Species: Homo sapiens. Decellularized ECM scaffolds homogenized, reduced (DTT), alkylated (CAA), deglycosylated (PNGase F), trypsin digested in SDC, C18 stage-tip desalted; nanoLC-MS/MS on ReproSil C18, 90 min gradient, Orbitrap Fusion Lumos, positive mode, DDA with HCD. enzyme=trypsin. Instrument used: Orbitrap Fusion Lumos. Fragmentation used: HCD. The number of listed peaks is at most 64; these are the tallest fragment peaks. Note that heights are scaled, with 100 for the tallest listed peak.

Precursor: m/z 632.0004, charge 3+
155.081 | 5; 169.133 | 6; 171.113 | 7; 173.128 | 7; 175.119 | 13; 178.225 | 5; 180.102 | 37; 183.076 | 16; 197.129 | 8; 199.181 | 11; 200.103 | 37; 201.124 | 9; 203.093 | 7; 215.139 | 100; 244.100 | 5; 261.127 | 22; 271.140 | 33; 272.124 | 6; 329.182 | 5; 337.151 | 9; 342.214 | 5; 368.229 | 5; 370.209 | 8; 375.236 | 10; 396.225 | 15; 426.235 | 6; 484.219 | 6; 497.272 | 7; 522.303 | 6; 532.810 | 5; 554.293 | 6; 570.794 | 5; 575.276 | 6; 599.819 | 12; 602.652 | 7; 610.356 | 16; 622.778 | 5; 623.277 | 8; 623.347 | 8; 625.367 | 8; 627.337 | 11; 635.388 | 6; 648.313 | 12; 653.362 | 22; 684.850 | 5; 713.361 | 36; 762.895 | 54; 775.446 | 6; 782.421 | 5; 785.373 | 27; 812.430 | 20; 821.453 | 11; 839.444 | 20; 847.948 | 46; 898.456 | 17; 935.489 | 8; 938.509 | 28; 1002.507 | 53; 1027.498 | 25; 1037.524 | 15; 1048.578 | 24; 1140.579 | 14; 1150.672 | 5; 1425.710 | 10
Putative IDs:
1. AQAVVGDLLELHC(cam)EALR (0.99)
Modified residues: carbamidomethylation on C13
Precursor error: +0.8 ppm
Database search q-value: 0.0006
Protein's organism: Homo sapiens
Ions assigned:
- 171.113: int(AV)
- 175.119: y1+
- 183.076: b2-NH3+
- 200.103: b2+
- 271.140: b3+
- 272.124: int(VGD)
- 342.214: y3-NH3+
- 370.209: b4+
- 570.794: y9++
- 627.337: y10++
- 648.313: y5+
- 684.850: y11++
- 713.361: y12++
- 762.895: y13++
- 785.373: y6+
- 812.430: y14++
- 847.948: y15++
- 898.456: y7+
- 1027.498: y8+
- 1140.579: y9+
- 1425.710: y12+